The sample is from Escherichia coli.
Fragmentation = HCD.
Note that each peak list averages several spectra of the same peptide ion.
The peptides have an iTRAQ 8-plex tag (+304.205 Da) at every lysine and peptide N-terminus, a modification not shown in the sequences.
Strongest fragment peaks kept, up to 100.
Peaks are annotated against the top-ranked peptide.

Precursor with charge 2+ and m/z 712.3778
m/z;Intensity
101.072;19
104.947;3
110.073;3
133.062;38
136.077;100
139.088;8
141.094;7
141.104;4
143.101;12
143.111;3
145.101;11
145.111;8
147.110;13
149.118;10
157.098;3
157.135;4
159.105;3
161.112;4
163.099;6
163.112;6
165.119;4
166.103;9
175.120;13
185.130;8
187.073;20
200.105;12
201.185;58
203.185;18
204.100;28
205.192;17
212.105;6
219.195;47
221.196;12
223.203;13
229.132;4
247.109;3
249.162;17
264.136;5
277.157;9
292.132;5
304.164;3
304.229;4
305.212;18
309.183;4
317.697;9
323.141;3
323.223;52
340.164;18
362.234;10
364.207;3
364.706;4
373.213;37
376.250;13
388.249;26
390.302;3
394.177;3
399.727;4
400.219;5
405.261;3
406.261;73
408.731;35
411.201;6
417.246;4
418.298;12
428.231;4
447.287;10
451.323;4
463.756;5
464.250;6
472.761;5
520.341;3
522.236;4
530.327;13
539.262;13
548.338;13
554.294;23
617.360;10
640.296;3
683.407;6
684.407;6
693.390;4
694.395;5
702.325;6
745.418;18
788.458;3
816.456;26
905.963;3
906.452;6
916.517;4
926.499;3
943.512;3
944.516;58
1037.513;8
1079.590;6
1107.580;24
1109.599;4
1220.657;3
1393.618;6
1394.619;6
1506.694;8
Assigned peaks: 101.072 -> immonium Q | 133.062 -> y1 | 136.077 -> immonium Y | 187.073 -> y2-NH3 | 204.100 -> y2 | 305.212 -> cleaved tag | 340.164 -> int PNQ | 406.261 -> b1 | 411.201 -> int PNQA | 539.262 -> int PNQAQ | 617.360 -> b3 | 702.325 -> int PNQAQY | 745.418 -> b4 | 788.458 -> a5 | 816.456 -> b5 | 916.517 -> a6 | 926.499 -> b6-H2O | 944.516 -> b6 | 1079.590 -> a7 | 1107.580 -> b7 | 1220.657 -> b8
Plausible peptides:
- TPNQAQYIAN	0.99
Elemental formula: C55[13C]7H98N17[15N]O20
Theoretical neutral mass: 1422.7410 Da
Share of listed intensity explained: 39%
Backbone bonds with an ion: 8 of 9
Source protein: PhoH-like protein (ybeZ, P0A9K3)
Position in protein: 122-131
Species: Escherichia coli
Order not shown by the fragments: P2-N3